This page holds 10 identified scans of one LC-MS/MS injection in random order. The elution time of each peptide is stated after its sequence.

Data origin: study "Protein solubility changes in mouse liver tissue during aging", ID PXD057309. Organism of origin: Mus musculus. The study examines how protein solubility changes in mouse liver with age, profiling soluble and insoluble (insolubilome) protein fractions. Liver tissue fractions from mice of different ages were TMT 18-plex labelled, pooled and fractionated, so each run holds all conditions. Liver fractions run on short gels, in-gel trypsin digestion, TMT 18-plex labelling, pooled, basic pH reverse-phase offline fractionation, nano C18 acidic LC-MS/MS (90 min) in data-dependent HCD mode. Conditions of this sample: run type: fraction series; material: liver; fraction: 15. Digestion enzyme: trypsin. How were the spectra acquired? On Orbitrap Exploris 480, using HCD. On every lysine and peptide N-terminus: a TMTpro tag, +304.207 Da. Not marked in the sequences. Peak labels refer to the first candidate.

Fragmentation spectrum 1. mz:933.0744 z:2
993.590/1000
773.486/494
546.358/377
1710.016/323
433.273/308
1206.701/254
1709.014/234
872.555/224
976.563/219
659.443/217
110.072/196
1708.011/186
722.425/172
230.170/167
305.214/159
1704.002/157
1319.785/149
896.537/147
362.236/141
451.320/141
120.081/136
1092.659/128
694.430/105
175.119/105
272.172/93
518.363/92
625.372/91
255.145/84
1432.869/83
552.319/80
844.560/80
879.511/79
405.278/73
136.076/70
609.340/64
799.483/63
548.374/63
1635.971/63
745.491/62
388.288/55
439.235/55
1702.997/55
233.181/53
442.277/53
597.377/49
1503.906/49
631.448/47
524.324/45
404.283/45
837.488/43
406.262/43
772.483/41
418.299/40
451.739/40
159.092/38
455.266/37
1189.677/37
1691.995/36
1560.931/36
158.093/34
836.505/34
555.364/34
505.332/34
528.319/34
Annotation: 175.119 [y(1)+ +R]; 272.172 [y(2)+ +P]; 442.277 [y(4)+ +GL]; 555.364 [y(5)+ +L]; 799.483 [y(7)+ +PF]; 896.537 [y(8)+ +P]; 993.590 [y(9)+ +P]; 1092.659 [y(10)+ +V]; 1206.701 [y(11)+ +N]; 1319.785 [y(12)+ +I]; 1432.869 [y(13)+ +L]; 1503.906 [y(14)+ +A]; 362.236 [b(1)+ +G]; 433.273 [b(2)+ +A]; 546.358 [b(3)+ +L]; 659.443 [b(4)+ +I]; 773.486 [b(5)+ +N]; 872.555 [b(6)+ +V]; 158.093 [y(1)-NH3+]; 255.145 [y(2)-NH3+]; 879.511 [y(8)-NH3+]; 976.563 [y(9)-NH3+]; 1189.677 [y(11)-NH3+]; 405.278 [a(2)+]; 518.363 [a(3)+]; 631.448 [a(4)+]; 745.491 [a(5)+]; 844.560 [a(6)+]; 439.235 [internal PPPF]; 455.266 [internal PPFL]; 528.319 [internal PFLGL]; 552.319 [internal PPPFL]; 609.340 [internal PPPFLG]; 625.372 [internal PPFLGL]; 120.081 [immonium F]; 305.214 [whole tag]
Top hit: GALINVPPPFLGLPR
ID confidence: very strong, 99%
RT: 88.9 min

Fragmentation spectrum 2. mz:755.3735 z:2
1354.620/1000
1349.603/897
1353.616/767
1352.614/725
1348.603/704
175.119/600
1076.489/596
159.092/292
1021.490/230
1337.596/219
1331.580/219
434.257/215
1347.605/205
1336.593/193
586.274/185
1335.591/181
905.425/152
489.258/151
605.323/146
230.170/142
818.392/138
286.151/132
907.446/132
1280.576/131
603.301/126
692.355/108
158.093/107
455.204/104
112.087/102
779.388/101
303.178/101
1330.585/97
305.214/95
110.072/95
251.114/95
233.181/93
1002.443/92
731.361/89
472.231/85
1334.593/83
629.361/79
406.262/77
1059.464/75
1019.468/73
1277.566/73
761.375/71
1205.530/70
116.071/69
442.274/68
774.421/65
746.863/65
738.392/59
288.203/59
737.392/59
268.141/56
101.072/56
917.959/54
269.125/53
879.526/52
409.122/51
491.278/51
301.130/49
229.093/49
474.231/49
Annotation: 175.119 [y(1)+ +R]; 303.178 [y(2)+ +Q]; 489.258 [y(3)+ +W]; 603.301 [y(4)+ +N]; 731.361 [y(5)+ +Q]; 818.392 [y(6)+ +S]; 905.425 [y(7)+ +S]; 1019.468 [y(8)+ +N]; 1076.489 [y(9)+ +G]; 434.257 [b(1)+ +E]; 491.278 [b(2)+ +G]; 605.323 [b(3)+ +N]; 692.355 [b(4)+ +S]; 779.388 [b(5)+ +S]; 907.446 [b(6)+ +Q]; 1021.490 [b(7)+ +N]; 158.093 [y(1)-NH3+]; 286.151 [y(2)-NH3+]; 472.231 [y(3)-NH3+]; 586.274 [y(4)-NH3+]; 1002.443 [y(8)-NH3+]; 1059.464 [y(9)-NH3+]; 761.375 [b(5)-H2O+]; 406.262 [a(1)+]; 746.863 [precursor-NH3++]; 101.072 [immonium Q]; 112.087 [immonium R-NH3]; 159.092 [immonium W]; 305.214 [whole tag]
Top hit: EGNSSQNWQR
ID confidence: very strong, 99%
RT: 9.4 min

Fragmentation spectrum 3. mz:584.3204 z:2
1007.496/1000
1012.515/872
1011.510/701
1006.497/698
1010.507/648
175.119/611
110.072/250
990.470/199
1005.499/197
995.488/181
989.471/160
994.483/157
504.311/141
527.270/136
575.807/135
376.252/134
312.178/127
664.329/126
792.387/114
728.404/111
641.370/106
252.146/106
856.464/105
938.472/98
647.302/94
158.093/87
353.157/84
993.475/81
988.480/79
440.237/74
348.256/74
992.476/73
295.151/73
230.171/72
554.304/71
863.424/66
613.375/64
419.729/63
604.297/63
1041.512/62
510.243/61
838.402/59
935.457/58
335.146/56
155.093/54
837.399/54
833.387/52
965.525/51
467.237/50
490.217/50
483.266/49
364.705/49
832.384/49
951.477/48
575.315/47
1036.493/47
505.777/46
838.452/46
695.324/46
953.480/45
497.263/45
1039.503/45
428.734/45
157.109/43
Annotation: 175.119 [y(1)+ +R]; 312.178 [y(2)+ +H]; 440.237 [y(3)+ +Q]; 527.270 [y(4)+ +S]; 664.329 [y(5)+ +H]; 792.387 [y(6)+ +Q]; 376.252 [b(1)+ +A]; 504.311 [b(2)+ +Q]; 641.370 [b(3)+ +H]; 728.404 [b(4)+ +S]; 364.705 [b(4)++]; 856.464 [b(5)+ +Q]; 428.734 [b(5)++]; 497.263 [b(6)++ +H]; 157.109 [y(1)-H2O+]; 158.093 [y(1)-NH3+]; 295.151 [y(2)-NH3+]; 510.243 [y(4)-NH3+]; 647.302 [y(5)-NH3+]; 838.452 [b(5)-H2O+]; 419.729 [b(5)-H2O++]; 348.256 [a(1)+]; 613.375 [a(3)+]; 575.315 [precursor-H2O++]; 575.807 [precursor-NH3++]; 335.146 [internal QHS-H2O]; 353.157 [internal QHS]; 490.217 [internal HSQH]; 110.072 [immonium H]
Top hit: AQHSQHR
ID confidence: very strong, 99%
RT: 8.0 min

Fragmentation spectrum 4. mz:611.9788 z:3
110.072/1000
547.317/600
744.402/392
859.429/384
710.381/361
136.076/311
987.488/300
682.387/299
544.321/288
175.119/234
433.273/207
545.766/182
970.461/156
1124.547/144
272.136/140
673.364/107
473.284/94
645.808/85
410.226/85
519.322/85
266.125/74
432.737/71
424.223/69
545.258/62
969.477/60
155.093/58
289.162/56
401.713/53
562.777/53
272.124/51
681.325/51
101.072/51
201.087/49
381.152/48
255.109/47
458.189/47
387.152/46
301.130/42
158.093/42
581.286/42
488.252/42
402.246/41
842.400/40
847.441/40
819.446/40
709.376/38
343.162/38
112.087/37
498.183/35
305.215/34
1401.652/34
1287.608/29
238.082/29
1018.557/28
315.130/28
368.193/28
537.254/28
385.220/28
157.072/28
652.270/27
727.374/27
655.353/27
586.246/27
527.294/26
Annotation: 175.119 [y(1)+ +R]; 289.162 [y(2)+ +N]; 402.246 [y(3)+ +I]; 473.284 [y(4)+ +A]; 544.321 [y(5)+ +A]; 673.364 [y(6)+ +E]; 744.402 [y(7)+ +A]; 859.429 [y(8)+ +D]; 987.488 [y(9)+ +Q]; 1124.547 [y(10)+ +H]; 562.777 [y(10)++]; 1287.608 [y(11)+ +Y]; 1401.652 [y(12)+ +N]; 433.273 [b(1)+ +Q]; 547.317 [b(2)+ +N]; 710.381 [b(3)+ +Y]; 847.441 [b(4)+ +H]; 424.223 [b(4)++]; 488.252 [b(5)++ +Q]; 545.766 [b(6)++ +D]; 581.286 [b(7)++ +A]; 645.808 [b(8)++ +E]; 681.325 [b(9)++ +A]; 158.093 [y(1)-NH3+]; 272.136 [y(2)-NH3+]; 385.220 [y(3)-NH3+]; 527.294 [y(5)-NH3+]; 655.353 [y(6)-H2O+]; 727.374 [y(7)-NH3+]; 842.400 [y(8)-NH3+]; 969.477 [y(9)-H2O+]; 970.461 [y(9)-NH3+]; 537.254 [b(6)-NH3++]; 519.322 [a(2)+]; 682.387 [a(3)+]; 819.446 [a(4)+]; 201.087 [internal AE]; 266.125 [internal HQ]; 272.124 [internal AEA]; 301.130 [internal YH]; 315.130 [internal QDA]; 343.162 [internal AEAA]; 381.152 [internal HQD]; 387.152 [internal DAEA]; 101.072 [immonium Q]; 110.072 [immonium H]; 112.087 [immonium R-NH3]; 136.076 [immonium Y]; 305.215 [whole tag]
Top hit: QNYHQDAEAAINR
ID confidence: very strong, 99%
RT: 13.4 min

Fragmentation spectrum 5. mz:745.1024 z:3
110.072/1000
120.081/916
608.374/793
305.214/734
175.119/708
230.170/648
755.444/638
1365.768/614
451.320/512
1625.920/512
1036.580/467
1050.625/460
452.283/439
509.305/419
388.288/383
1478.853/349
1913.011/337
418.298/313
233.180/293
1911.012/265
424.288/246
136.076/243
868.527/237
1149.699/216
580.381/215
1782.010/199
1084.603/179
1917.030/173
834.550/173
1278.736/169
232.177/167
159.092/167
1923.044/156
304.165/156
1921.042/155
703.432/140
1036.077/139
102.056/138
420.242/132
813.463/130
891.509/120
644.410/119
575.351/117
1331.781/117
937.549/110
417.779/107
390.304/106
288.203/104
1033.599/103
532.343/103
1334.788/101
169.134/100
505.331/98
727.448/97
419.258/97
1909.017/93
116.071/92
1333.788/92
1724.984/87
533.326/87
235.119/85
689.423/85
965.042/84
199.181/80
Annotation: 175.119 [y(1)+ +R]; 288.203 [y(2)+ +L]; 834.550 [y(4)+ +NK]; 417.779 [y(4)++]; 1050.625 [y(6)+ +SE]; 1149.699 [y(7)+ +V]; 575.351 [y(7)++]; 1278.736 [y(8)+ +E]; 1365.768 [y(9)+ +S]; 1478.853 [y(10)+ +L]; 1625.920 [y(11)+ +F]; 813.463 [y(11)++]; 1724.984 [y(12)+ +V]; 1782.010 [y(13)+ +G]; 891.509 [y(13)++]; 452.283 [b(1)+ +F]; 509.305 [b(2)+ +G]; 608.374 [b(3)+ +V]; 755.444 [b(4)+ +F]; 868.527 [b(5)+ +L]; 1084.603 [b(7)+ +SE]; 1033.599 [y(6)-NH3+]; 937.549 [b(6)-H2O+]; 965.042 [b(12)-NH3++]; 424.288 [a(1)+]; 580.381 [a(3)+]; 727.448 [a(4)+]; 304.165 [internal GVF]; 102.056 [immonium E]; 120.081 [immonium F]; 305.214 [whole tag]
Top hit: FGVFLSEVSENKLR
ID confidence: very strong, 99%
RT: 78.9 min

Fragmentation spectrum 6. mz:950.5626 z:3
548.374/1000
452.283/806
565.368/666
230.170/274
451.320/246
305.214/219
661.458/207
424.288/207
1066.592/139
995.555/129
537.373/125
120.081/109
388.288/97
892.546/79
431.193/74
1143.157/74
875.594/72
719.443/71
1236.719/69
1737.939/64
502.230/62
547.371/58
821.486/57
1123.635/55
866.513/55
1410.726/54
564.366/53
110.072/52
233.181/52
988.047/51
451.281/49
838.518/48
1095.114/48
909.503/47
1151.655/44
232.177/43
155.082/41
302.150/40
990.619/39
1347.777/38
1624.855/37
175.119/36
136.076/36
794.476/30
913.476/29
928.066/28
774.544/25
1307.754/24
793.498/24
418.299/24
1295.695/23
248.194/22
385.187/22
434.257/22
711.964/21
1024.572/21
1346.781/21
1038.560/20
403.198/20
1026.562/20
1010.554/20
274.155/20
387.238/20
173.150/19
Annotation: 451.320 [y(1)+ +K]; 548.374 [y(2)+ +P]; 661.458 [y(3)+ +L]; 774.544 [y(4)+ +L]; 875.594 [y(5)+ +T]; 990.619 [y(6)+ +D]; 711.964 [y(7)++ +K]; 793.498 [y(8)++ +Y]; 892.546 [y(10)++ +PT]; 928.066 [y(11)++ +A]; 1143.157 [y(15)++]; 452.283 [b(1)+ +F]; 565.368 [b(2)+ +L]; 719.443 [b(4)+ +PG]; 866.513 [b(5)+ +F]; 995.555 [b(6)+ +E]; 1066.592 [b(7)+ +A]; 988.047 [b(12)++]; 1095.114 [b(14)++ +TL]; 1151.655 [b(15)++ +L]; 424.288 [a(1)+]; 537.373 [a(2)+]; 838.518 [a(5)+]; 155.082 [internal PG]; 302.150 [internal PGF]; 431.193 [internal PGFE]; 502.230 [internal PGFEA]; 794.476 [internal PTYK]; 909.503 [internal PTYKD]; 1010.554 [internal PTYKDT]; 120.081 [immonium F]; 136.076 [immonium Y]; 305.214 [whole tag]
Top hit: FLPGFEAPTYKDTLLPK
ID confidence: very strong, 99%
RT: 82.1 min

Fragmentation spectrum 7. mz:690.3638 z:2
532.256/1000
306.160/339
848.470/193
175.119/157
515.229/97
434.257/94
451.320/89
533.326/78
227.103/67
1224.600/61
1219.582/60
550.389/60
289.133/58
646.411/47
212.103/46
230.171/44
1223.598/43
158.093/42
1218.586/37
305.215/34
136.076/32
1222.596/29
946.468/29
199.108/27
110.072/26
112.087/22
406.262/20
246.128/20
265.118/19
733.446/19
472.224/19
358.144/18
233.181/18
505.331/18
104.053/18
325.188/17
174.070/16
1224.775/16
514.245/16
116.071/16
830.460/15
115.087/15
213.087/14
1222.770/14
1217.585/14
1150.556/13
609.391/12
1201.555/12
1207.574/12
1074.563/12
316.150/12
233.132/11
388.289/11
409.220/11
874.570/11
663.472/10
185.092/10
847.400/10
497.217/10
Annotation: 175.119 [y(1)+ +R]; 306.160 [y(2)+ +M]; 532.256 [y(4)+ +PE]; 847.400 [y(7)+ +LSD]; 946.468 [y(8)+ +V]; 434.257 [b(1)+ +E]; 533.326 [b(2)+ +V]; 646.411 [b(3)+ +L]; 733.446 [b(4)+ +S]; 848.470 [b(5)+ +D]; 1074.563 [b(7)+ +PE]; 158.093 [y(1)-NH3+]; 289.133 [y(2)-NH3+]; 514.245 [y(4)-H2O+]; 515.229 [y(4)-NH3+]; 830.460 [b(5)-H2O+]; 406.262 [a(1)+]; 505.331 [a(2)+]; 185.092 [internal DP-CO]; 199.108 [internal PE-CO]; 213.087 [internal DP]; 227.103 [internal PE]; 316.150 [internal LSD]; 358.144 [internal PEM]; 104.053 [immonium M]; 112.087 [immonium R-NH3]; 305.215 [whole tag]
Top hit: EVLSDPEMR
ID confidence: very strong, 99%
RT: 26.5 min

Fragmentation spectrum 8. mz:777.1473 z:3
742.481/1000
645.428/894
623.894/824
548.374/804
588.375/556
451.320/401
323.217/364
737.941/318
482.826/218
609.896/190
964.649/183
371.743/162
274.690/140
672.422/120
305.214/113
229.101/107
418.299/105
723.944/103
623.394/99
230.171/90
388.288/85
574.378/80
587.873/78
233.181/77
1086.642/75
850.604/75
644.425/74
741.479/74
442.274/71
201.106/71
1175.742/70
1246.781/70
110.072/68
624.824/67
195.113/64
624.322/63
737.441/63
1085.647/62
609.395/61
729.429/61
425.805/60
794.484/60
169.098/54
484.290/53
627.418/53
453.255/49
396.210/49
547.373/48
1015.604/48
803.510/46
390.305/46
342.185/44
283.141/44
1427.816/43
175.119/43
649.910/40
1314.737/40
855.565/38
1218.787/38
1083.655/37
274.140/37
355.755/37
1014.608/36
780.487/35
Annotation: 451.320 [y(1)+ +K]; 548.374 [y(2)+ +P]; 274.690 [y(2)++]; 645.428 [y(3)+ +P]; 323.217 [y(3)++]; 742.481 [y(4)+ +P]; 371.743 [y(4)++]; 855.565 [y(5)+ +L]; 1083.655 [y(7)+ +PM]; 418.299 [b(1)+ +L]; 850.604 [b(2)+ +K]; 425.805 [b(2)++]; 964.649 [b(3)+ +N]; 482.826 [b(3)++]; 1175.742 [b(5)+ +PN]; 588.375 [b(5)++]; 1246.781 [b(6)+ +A]; 623.894 [b(6)++]; 672.422 [b(7)++ +P]; 737.941 [b(8)++ +M]; 794.484 [b(9)++ +L]; 627.418 [y(3)-H2O+]; 729.429 [b(8)-NH3++]; 390.305 [a(1)+]; 1218.787 [a(6)+]; 169.098 [internal AP]; 195.113 [internal PP]; 201.106 [internal PM-CO]; 229.101 [internal PM]; 283.141 [internal PNA]; 342.185 [internal PML]; 624.322 [internal PNAPML]; 305.214 [whole tag]
Top hit: LKNPNAPMLPPPK
ID confidence: very strong, 99%
RT: 46.3 min

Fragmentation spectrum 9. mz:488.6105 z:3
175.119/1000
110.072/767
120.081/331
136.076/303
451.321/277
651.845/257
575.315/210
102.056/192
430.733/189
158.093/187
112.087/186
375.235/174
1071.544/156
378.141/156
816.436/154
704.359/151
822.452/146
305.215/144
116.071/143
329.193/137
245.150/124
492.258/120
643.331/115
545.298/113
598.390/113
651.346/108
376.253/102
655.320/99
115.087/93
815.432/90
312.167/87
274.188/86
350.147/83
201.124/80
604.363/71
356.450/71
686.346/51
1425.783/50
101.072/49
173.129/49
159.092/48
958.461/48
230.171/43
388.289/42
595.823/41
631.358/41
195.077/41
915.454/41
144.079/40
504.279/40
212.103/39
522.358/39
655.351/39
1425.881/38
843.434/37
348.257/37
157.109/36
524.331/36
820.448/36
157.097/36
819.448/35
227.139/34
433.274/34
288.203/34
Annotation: 175.119 [y(1)+ +R]; 274.188 [y(2)+ +V]; 375.235 [y(3)+ +T]; 504.279 [y(4)+ +E]; 575.315 [y(5)+ +A]; 704.359 [y(6)+ +E]; 430.733 [y(7)++ +R]; 376.253 [b(1)+ +A]; 604.363 [b(3)+ +LD]; 545.298 [b(7)++]; 595.823 [b(8)++ +T]; 157.109 [y(1)-H2O+]; 158.093 [y(1)-NH3+]; 686.346 [y(6)-H2O+]; 843.434 [y(7)-NH3+]; 958.461 [y(8)-NH3+]; 1071.544 [y(9)-NH3+]; 348.257 [a(1)+]; 102.056 [immonium E]; 112.087 [immonium R-NH3]; 305.215 [whole tag]
Top hit: ALDREAETVR
ID confidence: very strong, 99%
RT: 14.4 min

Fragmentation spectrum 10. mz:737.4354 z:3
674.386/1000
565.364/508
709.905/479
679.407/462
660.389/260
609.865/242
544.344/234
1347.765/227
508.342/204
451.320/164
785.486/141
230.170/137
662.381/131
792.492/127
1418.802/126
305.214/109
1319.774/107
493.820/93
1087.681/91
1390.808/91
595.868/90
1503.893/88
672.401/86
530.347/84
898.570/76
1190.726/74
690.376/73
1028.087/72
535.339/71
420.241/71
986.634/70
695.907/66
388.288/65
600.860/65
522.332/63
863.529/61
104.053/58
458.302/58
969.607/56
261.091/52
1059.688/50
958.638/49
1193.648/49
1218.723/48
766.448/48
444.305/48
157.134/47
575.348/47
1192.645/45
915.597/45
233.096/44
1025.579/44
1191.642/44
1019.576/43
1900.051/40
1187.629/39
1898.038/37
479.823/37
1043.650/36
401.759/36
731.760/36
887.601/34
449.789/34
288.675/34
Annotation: 451.320 [y(1)+ +K]; 508.342 [y(2)+ +G]; 565.364 [y(3)+ +G]; 679.407 [y(4)+ +N]; 792.492 [y(5)+ +L]; 863.529 [y(6)+ +A]; 420.241 [b(1)+ +D]; 288.675 [b(2)++ +R]; 401.759 [b(4)++ +LL]; 915.597 [b(5)+ +L]; 458.302 [b(5)++]; 986.634 [b(6)+ +A]; 493.820 [b(6)++]; 1087.681 [b(7)+ +T]; 544.344 [b(7)++]; 1218.723 [b(8)+ +M]; 609.865 [b(8)++]; 1347.765 [b(9)+ +E]; 674.386 [b(9)++]; 1418.802 [b(10)+ +A]; 709.905 [b(10)++]; 766.448 [b(11)++ +L]; 662.381 [y(4)-NH3+]; 672.401 [b(3)-NH3+]; 785.486 [b(4)-NH3+]; 898.570 [b(5)-NH3+]; 449.789 [b(5)-NH3++]; 969.607 [b(6)-NH3+]; 535.339 [b(7)-H2O++]; 600.860 [b(8)-H2O++]; 887.601 [a(5)+]; 958.638 [a(6)+]; 1059.688 [a(7)+]; 1190.726 [a(8)+]; 1319.774 [a(9)+]; 1390.808 [a(10)+]; 731.760 [precursor-NH3+++]; 233.096 [internal TM]; 261.091 [internal ME]; 104.053 [immonium M]; 305.214 [whole tag]
Top hit: DRLLLATMEALNGGK
ID confidence: very strong, 99%
RT: 78.1 min